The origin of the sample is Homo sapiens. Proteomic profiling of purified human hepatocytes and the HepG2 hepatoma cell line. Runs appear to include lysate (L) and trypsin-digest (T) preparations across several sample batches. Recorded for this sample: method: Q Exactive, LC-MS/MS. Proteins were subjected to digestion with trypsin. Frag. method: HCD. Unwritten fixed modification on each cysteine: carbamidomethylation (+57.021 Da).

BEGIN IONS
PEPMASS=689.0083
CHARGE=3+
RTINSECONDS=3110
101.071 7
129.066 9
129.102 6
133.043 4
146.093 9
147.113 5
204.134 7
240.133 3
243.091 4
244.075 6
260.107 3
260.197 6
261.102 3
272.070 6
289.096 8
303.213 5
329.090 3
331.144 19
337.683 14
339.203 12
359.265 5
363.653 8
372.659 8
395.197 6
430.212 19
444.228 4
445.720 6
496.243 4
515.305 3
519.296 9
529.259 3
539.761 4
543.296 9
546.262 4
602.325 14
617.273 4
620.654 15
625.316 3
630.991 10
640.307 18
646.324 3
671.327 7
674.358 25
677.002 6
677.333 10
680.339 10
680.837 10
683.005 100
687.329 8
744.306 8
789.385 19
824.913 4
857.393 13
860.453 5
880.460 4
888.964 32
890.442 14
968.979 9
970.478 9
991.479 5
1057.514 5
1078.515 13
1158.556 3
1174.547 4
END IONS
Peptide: QCGGTTRIISTTN[Deamidated]GGQERK (prob. 99%)
Elemental formula: C81H141N29O32S
Calculated monoisotopic mass: 2064.0018 Da
Mass error: +0.6 ppm
Intensity explained: 56%
Bonds covered: 10 of 18
Protein match: Amine oxidase [flavin-containing] B (MAOB, P27338)
Position in protein: 191-209
Protein's organism: Homo sapiens
Order taken from the database: G4-I9, G14-E17
Identified fragments: 101.071 -> a1+, 129.102 -> y1-H2O+, 133.043 -> imm. C(cam), 147.113 -> y1+, 261.102 -> a2+, 272.070 -> b2-NH3+, 289.096 -> b2+, 303.213 -> y2+, 329.090 -> b3-NH3+, 337.683 -> y6++, 372.659 -> b7-NH3++, 395.197 -> y7++, 445.720 -> y8++, 496.243 -> y9++, 529.259 -> b10-NH3++, 539.761 -> y10++, 646.324 -> y18+++, 674.358 -> y6+, 683.005 -> precursor-H2O+++, 687.329 -> b13-H2O++, 744.306 -> b7-NH3+, 789.385 -> y7+, 857.393 -> b8-NH3+, 860.453 -> y16++, 888.964 -> y17++, 968.979 -> y18++, 970.478 -> b9-NH3+, 991.479 -> y9+, 1057.514 -> b10-NH3+, 1078.515 -> y10+, 1158.556 -> b11-NH3+